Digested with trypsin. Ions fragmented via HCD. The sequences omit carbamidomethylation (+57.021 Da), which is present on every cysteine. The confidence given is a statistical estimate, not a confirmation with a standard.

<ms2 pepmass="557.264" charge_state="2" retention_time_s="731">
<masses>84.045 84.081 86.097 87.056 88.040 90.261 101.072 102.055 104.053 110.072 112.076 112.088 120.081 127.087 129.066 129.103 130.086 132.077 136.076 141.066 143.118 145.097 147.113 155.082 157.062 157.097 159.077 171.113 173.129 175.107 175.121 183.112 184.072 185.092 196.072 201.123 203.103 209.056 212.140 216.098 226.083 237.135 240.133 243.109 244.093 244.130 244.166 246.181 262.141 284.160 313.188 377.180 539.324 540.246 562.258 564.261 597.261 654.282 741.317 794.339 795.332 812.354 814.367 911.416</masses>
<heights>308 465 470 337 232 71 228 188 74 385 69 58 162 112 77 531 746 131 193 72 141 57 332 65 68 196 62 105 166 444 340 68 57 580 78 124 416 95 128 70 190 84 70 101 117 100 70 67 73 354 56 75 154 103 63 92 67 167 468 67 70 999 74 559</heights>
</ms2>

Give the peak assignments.
y7 = 812.35, b2-18 = 185.09, y8 = 911.42, y6 = 741.32, a2 = 175.11, b2 = 203.10, b3-18 = 284.16, y1 = 175.12, Imm-N = 87.06, Imm-D = 88.04, Imm-Y = 136.08, y5 = 654.28, y4 = 540.25, y3 = 377.18, y7-17 = 795.33, y7-18 = 794.34, Imm-R-17 = 112.09

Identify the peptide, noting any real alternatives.
1. TTVASNYSDR (confident, 99%)

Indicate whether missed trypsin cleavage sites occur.
No missed cleavages.

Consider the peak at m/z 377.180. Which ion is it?
Ion: y3. m/z: 377.180. Corresponds to the last 3 residues (SDR), charge 1+.

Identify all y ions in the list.
y1, y3, y4, y5, y6, y7 and y8.